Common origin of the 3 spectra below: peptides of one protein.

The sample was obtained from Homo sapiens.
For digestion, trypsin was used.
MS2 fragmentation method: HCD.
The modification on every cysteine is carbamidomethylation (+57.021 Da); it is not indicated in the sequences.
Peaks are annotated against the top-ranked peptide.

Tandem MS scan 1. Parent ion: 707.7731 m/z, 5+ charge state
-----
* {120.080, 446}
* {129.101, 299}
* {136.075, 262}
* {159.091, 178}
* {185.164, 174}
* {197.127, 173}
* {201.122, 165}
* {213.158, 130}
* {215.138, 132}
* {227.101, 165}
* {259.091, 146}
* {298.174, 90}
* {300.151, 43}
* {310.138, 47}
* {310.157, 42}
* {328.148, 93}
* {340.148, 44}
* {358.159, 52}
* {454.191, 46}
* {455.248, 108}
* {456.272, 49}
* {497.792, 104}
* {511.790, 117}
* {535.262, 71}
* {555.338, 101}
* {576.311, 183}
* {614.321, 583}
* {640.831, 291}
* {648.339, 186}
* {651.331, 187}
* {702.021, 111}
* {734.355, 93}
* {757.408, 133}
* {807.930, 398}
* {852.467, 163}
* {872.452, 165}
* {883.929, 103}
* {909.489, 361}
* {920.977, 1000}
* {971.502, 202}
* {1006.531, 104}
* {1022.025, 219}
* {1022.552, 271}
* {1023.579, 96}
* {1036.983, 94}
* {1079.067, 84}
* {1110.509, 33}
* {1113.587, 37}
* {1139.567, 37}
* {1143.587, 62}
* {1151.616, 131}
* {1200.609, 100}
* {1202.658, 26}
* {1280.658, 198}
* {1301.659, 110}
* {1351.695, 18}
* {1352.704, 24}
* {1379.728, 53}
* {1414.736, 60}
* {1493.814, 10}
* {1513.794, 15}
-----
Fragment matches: 535.262 y(4); 648.339 y(5); 1006.531 y(8); 1143.587 y(9); 1200.609 y(10); 1301.659 y(11); 651.331 y(11)^2; 1414.736 y(12); 1513.794 y(13); 757.408 y(13)^2; 807.930 y(14)^2; 872.452 y(15)^2; 920.977 y(16)^2; 614.321 y(16)^3; 971.502 y(17)^2; 1022.025 y(18)^2; 456.272 b(3); 555.338 b(4); 852.467 b(7); 909.489 b(8); 455.248 b(8)^2; 511.790 b(9)^2; 1151.616 b(10); 576.311 b(10)^2; 1280.658 b(11); 640.831 b(11)^2; 1379.728 b(12); 185.164 int. VL-28; 197.127 int. VP; 201.122 int. TV; 213.158 int. VL; 215.138 int. LT; 227.101 int. PE; 259.091 int. EE; 310.138 int. TPE-18; 328.148 int. TPE; 340.148 int. EEV-18; 358.159 int. EEV; 159.091 Imm-W
ID: LWRVPAEGLEEVLTTPETVLTGHTEKICSLR
Estimated confidence: 99%

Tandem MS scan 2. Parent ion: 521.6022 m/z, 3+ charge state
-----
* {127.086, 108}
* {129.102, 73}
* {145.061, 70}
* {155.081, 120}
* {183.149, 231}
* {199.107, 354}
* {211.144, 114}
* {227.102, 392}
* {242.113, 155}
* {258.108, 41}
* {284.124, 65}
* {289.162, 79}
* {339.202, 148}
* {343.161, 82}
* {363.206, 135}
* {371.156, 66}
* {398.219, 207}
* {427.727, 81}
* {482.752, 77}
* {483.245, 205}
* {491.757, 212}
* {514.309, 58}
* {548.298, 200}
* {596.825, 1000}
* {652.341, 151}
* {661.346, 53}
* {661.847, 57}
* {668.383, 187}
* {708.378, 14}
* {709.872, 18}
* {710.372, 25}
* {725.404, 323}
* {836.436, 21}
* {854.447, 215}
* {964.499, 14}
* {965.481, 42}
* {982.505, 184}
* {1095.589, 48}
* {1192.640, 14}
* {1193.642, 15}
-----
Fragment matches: 289.162 y(3); 514.309 y(5); 668.383 y(7); 725.404 y(8); 363.206 y(8)^2; 854.447 y(9); 427.727 y(9)^2; 982.505 y(10); 491.757 y(10)^2; 1095.589 y(11); 548.298 y(11)^2; 1192.640 y(12); 596.825 y(12)^2; 661.346 y(13)^2; 709.872 y(14)^2; 145.061 b(2); 242.113 b(3); 371.156 b(4); 708.378 y(8)-17; 836.436 y(9)-18; 964.499 y(10)-18; 965.481 y(10)-17; 482.752 y(10)-18^2; 483.245 y(10)-17^2; 652.341 y(13)-18^2; 343.161 a(4); 127.086 int. GP-28; 155.081 int. GP; 183.149 int. PL-28; 199.107 int. PE-28; 211.144 int. PL; 227.102 int. PE; 258.108 int. QE; 284.124 int. GPE; 339.202 int. PLQ; 661.847 y(13)^2+i; 710.372 y(14)^2+i; 1193.642 y(12)+i
ID: SGPEPLQEGPGPKGGR
Estimated confidence: 99%

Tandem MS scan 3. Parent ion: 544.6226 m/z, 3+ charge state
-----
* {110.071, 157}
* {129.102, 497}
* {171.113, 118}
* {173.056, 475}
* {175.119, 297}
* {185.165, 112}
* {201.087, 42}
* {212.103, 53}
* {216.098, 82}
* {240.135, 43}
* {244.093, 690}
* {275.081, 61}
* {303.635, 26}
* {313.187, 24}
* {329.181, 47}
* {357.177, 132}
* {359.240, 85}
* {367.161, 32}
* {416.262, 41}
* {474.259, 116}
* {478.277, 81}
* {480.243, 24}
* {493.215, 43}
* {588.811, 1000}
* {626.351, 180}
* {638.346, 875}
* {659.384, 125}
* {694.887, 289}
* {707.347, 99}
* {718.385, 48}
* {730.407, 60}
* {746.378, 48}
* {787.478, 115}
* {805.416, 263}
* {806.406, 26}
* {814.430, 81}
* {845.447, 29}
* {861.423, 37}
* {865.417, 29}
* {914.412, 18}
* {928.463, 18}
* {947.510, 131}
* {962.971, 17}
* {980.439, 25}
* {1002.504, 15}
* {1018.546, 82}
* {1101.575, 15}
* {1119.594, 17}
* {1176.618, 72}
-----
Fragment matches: 175.119 y(1); 416.262 y(3); 659.384 y(5); 787.478 y(6); 947.510 y(7); 474.259 y(7)^2; 1018.546 y(8); 1119.594 y(9); 1176.618 y(10); 588.811 y(10)^2; 638.346 y(11)^2; 694.887 y(12)^2; 730.407 y(13)^2; 173.056 b(2); 244.093 b(3); 357.177 b(4); 1101.575 y(9)-18; 216.098 a(3); 329.181 a(4)
ID: DGALVGTACKDKQLR
Estimated confidence: 99%

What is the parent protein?
Coronin-7 (CORO7, P57737).

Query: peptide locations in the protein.
DGALVGTACKDKQLR (179-193), LWRVPAEGLEEVLTTPETVLTGHTEKICSLR (571-601), SGPEPLQEGPGPKGGR (668-683).

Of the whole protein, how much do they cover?
Together they cover 62 out of 925 residues (7%).